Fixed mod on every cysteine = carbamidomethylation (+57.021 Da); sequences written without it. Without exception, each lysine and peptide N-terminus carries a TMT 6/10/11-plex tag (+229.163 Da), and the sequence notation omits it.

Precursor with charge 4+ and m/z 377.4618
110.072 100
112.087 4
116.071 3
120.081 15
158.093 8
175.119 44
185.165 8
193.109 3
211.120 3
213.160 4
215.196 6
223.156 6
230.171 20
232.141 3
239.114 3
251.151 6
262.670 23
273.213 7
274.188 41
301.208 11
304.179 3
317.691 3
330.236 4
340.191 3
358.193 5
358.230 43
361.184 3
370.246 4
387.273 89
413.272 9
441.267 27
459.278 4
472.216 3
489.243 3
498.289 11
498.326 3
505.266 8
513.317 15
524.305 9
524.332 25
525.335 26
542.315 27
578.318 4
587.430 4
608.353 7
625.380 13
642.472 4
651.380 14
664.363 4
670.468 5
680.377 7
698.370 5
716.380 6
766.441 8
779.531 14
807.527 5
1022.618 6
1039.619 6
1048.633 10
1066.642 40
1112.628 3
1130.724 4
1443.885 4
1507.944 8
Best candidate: KM[Oxidation]HFQEGR
ID confidence: 0.99
Molecular formula: C60[13C]8H109N17[15N]2O17S; Theoretical neutral mass: 1505.8179 Da; Bond coverage: 5 of 7; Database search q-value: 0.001; Species: Homo sapiens; Measured neutral mass: 1505.818 Da
Fragment ions: 175.119 = y1, 232.141 = y2, 361.184 = y3, 489.243 = y4, 587.430 = b1, 158.093 = y1-NH3, 472.216 = y4-NH3, 670.468 = b2-CH4SO, 807.527 = b3-CH4SO, 110.072 = imm(H), 112.087 = imm(R-NH3), 120.081 = imm(F), 230.171 = whole tag

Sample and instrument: Material from Homo sapiens was analysed. Conditions of this sample: strain: iPSC line with NKX2-1 GFP and SFTPC tdTomato reporters; material: iPSC-derived alveolar epithelial type 2 cells; genotype: doxycycline-inducible KRAS G12D in AAVS1; extract: whole proteome; tmt mix: doxycycline vs vehicle. Proteolysis: trypsin. Data were collected on Q Exactive HF-X. Note that fragments of known charge are reported as if singly charged.